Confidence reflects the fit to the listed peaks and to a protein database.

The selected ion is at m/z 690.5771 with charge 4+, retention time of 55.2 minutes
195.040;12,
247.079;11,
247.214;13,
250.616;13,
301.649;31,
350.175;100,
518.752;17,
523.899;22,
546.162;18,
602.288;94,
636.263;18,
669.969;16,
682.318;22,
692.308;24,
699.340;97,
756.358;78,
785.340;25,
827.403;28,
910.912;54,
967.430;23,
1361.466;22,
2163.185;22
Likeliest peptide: none found
Observed mass: 2758.279 Da

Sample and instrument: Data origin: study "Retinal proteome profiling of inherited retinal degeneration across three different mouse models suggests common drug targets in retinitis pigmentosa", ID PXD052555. Sample source (organism): Mus musculus. The sample: material: retina; genotype: Pde6b rd10 homozygous; health: retinitis pigmentosa model; time: postnatal day 38; setting: dark rearing to postnatal day 28, then cyclic light rearing for 9 days; sex: female. Proteins were cut into peptides with trypsin. For these measurements the instrument was Q Exactive and fragmentation was done by HCD.